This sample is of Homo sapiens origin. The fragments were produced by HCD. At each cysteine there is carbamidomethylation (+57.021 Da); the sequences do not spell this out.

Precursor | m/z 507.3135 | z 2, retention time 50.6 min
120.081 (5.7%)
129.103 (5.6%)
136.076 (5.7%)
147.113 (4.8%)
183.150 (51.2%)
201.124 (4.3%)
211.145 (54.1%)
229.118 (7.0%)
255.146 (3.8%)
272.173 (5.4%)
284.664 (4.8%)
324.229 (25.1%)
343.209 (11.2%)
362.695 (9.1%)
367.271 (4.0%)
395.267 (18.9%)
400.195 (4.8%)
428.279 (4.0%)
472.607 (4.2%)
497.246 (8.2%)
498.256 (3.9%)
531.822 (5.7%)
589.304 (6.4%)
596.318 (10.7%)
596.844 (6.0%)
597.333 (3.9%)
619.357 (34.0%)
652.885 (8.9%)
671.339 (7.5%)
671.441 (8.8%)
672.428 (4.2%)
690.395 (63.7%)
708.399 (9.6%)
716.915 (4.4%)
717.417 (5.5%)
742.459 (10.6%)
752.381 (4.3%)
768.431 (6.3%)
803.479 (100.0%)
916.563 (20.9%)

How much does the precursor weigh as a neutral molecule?
1012.612 Da, i.e. (m/z − 1.00728) × 2.

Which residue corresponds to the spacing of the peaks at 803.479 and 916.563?
The residue matching the gap of 113.084 is leucine or isoleucine (L/I), residue mass 113.084.

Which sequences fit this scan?
1. PLLALYAPR | firm, 99%

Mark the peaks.
272.17 (y2), 343.21 (y3), 619.36 (y5), 690.40 (y6), 803.48 (y7), 916.56 (y8), 211.15 (b2), 324.23 (b3), 395.27 (b4), 742.46 (b7), 255.15 (y2-NH3), 183.15 (a2), 367.27 (a4), 136.08 (Imm-Y)

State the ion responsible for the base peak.
The ion y7 gives the peak at m/z 803.479; it corresponds to the last 7 residues (LALYAPR), charge 1+.

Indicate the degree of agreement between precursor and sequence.
Calculation gives m/z 507.3108, hence an error of +5.4 ppm.

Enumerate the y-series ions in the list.
y2, y3, y5, y6, y7 and y8.